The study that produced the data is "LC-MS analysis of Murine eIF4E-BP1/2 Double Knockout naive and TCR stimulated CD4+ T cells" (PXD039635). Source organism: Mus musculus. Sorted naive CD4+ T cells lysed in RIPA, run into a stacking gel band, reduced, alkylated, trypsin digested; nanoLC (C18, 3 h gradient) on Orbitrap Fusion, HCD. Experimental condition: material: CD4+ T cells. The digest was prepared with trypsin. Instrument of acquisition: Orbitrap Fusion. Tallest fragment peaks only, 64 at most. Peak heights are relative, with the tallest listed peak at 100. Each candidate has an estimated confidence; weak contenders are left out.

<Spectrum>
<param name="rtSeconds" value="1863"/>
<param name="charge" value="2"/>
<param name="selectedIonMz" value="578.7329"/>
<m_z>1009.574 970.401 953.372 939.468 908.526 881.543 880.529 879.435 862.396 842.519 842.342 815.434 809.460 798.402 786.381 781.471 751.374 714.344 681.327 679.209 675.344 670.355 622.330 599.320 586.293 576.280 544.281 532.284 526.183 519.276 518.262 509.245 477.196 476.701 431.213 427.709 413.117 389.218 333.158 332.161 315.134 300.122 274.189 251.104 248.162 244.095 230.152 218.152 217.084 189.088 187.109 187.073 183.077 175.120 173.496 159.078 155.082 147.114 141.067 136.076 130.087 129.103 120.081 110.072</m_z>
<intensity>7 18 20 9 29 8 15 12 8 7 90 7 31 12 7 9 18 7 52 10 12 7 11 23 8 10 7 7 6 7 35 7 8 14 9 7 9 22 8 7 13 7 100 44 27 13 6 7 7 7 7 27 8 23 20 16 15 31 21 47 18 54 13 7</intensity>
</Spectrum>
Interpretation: ADQC[+58.0055]YEDVR
Est. probability: 0.99
Modifications: carboxymethylation on C4
Elemental formula: C46H69N13O20S
Calculated monoisotopic mass: 1155.4503 Da
Matched intensity: 44%
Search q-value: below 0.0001
Protein match: Coronin-1A (Coro1a, O89053)
Position in protein: 21-29
Organism: Mus musculus
Observed mass: 1155.451 Da
Fragment matches:
Imm-Y	136.076
a_2	159.078
y_1	175.120
b_2	187.073
int. DQ	244.095
y_2	274.189
b_3	315.134
y_5-H2O++	332.161
y_3	389.218
y_7-H2O++	476.701
y_7-NH3++	477.196
y_4	518.262
y_5	681.327
y_6	842.342
y_7-NH3	953.372
y_7	970.401